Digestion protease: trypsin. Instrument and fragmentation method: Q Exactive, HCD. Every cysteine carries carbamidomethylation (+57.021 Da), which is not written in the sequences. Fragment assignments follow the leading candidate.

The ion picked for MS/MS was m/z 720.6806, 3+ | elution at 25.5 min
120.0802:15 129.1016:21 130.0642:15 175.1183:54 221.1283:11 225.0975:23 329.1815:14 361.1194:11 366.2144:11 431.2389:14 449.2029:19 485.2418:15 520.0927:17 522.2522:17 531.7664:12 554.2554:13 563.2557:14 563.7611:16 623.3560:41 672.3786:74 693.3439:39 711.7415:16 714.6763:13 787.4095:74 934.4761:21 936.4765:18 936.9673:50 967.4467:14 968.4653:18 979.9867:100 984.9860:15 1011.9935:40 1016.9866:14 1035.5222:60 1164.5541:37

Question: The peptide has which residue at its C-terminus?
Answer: R (arginine).

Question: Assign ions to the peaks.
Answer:
| m/z | ion |
|---|---|
| 175.1183 | y1 |
| 431.2389 | y3 |
| 672.3786 | y5 |
| 787.4095 | y6 |
| 934.4761 | y7 |
| 1035.5222 | y8 |
| 1164.5541 | y9 |
| 968.4653 | y17^2+ |
| 1011.9935 | y18^2+ |
| 225.0975 | b2 |
| 449.2029 | b9^2+ |
| 563.2557 | b11^2+ |
| 936.4765 | y17-64^2+ |
| 979.9867 | y18-64^2+ |
| 554.2554 | b11-18^2+ |
| 714.6763 | precursor-18^3+ |
| 120.0802 | imm(F) |
| 563.7611 | b11^2+ isotope |

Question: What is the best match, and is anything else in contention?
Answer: HSGRPGGM[+15.9949]TVETFDQLQQR - 98%